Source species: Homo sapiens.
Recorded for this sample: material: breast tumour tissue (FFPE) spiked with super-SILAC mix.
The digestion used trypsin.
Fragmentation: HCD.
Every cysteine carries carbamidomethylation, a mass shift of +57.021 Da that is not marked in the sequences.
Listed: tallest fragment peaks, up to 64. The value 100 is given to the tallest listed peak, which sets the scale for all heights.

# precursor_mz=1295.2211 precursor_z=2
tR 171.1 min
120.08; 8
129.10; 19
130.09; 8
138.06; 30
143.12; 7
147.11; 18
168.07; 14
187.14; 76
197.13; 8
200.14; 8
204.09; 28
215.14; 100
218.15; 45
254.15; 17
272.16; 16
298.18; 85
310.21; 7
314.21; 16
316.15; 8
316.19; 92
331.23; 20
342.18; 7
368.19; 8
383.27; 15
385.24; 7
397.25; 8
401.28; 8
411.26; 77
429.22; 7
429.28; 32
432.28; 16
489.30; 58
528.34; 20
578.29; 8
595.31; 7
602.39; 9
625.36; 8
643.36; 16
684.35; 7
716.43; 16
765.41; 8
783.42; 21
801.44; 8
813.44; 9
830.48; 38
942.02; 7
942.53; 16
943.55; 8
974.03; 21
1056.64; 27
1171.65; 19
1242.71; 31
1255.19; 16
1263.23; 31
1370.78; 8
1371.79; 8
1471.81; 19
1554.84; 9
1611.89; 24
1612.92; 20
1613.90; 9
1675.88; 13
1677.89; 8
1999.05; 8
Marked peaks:
- y1, 147.11
- y2, 218.15
- y3, 331.23
- y4, 432.28
- y5, 489.30
- y6, 602.39
- y7, 716.43
- y8, 830.48
- y9, 943.55
- y10, 1056.64
- y11, 1171.65
- y12, 1242.71
- y13, 1370.78
- y16, 1675.88
- y19(2+), 974.03
- b2, 215.14
- b3, 316.19
- b5, 528.34
- b6, 643.36
- b8, 801.44
- y1-18, 129.10
- y1-17, 130.09
- y2-18, 200.14
- y3-17, 314.21
- y8-17, 813.44
- b2-18, 197.13
- b3-18, 298.18
- b4-18, 411.26
- b6-18, 625.36
- b8-18, 783.42
- a2, 187.14
- int TGI-18, 254.15
- int TGI, 272.16
- int VDT, 316.15
- int INN, 342.18
- int LGTI, 385.24
- y13 M+1, 1371.79
Peptide: TLTLVDTGIGM[Oxidation]TKADLINNLGTIAK (prob. 50%) / TLTIVDTGIGM[Oxidation]TKADLINNLGTIAK (prob. 50%)
I/L variants: identical fragment masses.